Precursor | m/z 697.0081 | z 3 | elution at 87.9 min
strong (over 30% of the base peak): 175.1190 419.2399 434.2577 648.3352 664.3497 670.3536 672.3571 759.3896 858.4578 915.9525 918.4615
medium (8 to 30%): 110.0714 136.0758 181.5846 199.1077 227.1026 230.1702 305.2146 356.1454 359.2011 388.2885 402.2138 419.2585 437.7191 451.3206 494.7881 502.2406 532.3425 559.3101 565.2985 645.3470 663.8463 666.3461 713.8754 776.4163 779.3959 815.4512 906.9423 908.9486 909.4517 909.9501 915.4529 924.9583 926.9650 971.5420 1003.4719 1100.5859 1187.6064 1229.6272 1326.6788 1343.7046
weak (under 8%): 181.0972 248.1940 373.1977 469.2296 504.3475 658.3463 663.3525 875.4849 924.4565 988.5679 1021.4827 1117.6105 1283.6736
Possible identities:
1. [TMTpro]-EMT[Phospho]PEEIVNSRPFR: almost certain
Modifications: a TMTpro tag on the N-terminus and phosphorylation on T3
Chemical formula: C81[13C]7H143N22[15N]2O30PS
Precursor mass error: -0.5 ppm
Explained intensity: 60%
Cleavages seen: 9 of 13
Source protein: DNA/RNA-binding protein ALBA1 (ALBA1, Q8IAX8)
Location: 127-140
Species: Plasmodium falciparum
Residues whose order the peaks leave open: P4-E5, N9-R11, P12-F13
Ions assigned: 175.12 [y1+], 199.11 [int(PE-CO)], 227.10 [int(PE)], 305.21 [whole tag], 356.15 [int(PEE)], 402.21 [y3-NH3+], 419.24 [y3+], 434.26 [b1+], 469.23 [int(PEEI)], 494.79 [y8++], 559.31 [y9++], 565.30 [b2+], 645.35 [y5-NH3+], 648.34 [b3-H3PO4+], 663.35 [y11-H2O++], 663.85 [y11-NH3++], 664.35 [precursor-H3PO4+++], 672.36 [y11++], 713.88 [y12-H3PO4++], 759.39 [y6-NH3+], 776.42 [y6+], 779.40 [y13-H3PO4++], 858.46 [y7-NH3+], 875.48 [y7+], 971.54 [y8-NH3+], 988.57 [y8+], 1003.47 [b6-H3PO4+], 1100.59 [y9-NH3+], 1117.61 [y9+], 1229.63 [y10-NH3+], 1326.68 [y11-NH3+], 1343.70 [y11+]

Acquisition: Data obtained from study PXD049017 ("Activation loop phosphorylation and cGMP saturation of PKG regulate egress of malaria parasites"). organism=Plasmodium falciparum 3D7. Sample details: strain: 3D7; material: schizonts; treatment: compound 2 for 2 h then washout for 15 min; extract: phosphopeptides (SMOAC TiO2 and Fe-NTA), high pH reversed-phase fraction; tmt mix: PKG-GFP control, pkg T695A and pkg T695E lines (rapamycin treated), 3 biological x 2 technical replicates; fraction: 4. Protease: trypsin. Peptides were fragmented with HCD and the spectra were recorded on Orbitrap Eclipse.